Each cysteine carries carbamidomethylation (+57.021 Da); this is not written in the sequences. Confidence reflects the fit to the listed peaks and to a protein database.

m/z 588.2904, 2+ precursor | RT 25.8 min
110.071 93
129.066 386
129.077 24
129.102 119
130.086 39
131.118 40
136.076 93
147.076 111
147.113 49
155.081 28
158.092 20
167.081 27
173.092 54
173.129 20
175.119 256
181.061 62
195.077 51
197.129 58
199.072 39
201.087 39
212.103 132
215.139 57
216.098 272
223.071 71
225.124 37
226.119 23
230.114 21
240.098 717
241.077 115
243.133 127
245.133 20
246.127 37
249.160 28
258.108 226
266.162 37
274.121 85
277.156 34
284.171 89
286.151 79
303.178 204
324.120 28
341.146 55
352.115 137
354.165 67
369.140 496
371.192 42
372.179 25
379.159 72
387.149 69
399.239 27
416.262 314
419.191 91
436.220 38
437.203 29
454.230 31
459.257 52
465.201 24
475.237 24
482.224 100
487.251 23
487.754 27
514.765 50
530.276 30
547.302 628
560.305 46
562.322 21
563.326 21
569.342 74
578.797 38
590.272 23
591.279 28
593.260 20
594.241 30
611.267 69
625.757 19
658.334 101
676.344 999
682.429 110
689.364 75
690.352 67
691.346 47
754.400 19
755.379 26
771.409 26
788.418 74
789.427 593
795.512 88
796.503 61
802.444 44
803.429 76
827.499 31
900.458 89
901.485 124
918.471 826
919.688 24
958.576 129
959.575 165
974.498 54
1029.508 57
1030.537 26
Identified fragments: y_1 +R 175.119; y_2 +Q 303.178; y_3 +L 416.262; y_4 +M 547.302; y_5 +E 676.344; y_6 +L 789.427; y_7 +E 918.471; b_2 +EQ 258.108; b_3 +E 387.149; y_1-NH3 158.092; y_2-NH3 286.151; y_3-NH3 399.239; y_4-NH3 530.276; y_5-H2O 658.334; y_7-H2O 900.458; y_8-NH3 1029.508; y_8-H2O++ 514.765; b_2-H2O 240.098; b_3-H2O 369.140; b_4-H2O 482.224; b_5-H2O 611.267; a_2 230.114; internal EL-CO 215.139; internal EL-H2O 225.124; internal EL 243.133; internal ML 245.133; internal ELE-H2O 354.165; internal QEL 371.192; internal ELE 372.179
Candidate: EQELEMLQR
Est. probability: 0.99
Could also be: none
Chemical formula: C48H82N14O18S
Calculated mass: 1174.5652 Da
Mass error: +0.9 ppm
Share of listed intensity explained: 59%
Bond coverage: 7 of 8
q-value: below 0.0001
From protein: Splicing factor Cactin (CACTIN, Q8WUQ7)
Location: 262-270

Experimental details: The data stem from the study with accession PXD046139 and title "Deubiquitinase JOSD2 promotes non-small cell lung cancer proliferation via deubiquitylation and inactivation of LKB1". The material is from Homo sapiens. Sample conditions: material: cell lysate affinity pull-down. Proteins were digested with trypsin. Note that the data were acquired on Q Exactive Plus with HCD fragmentation.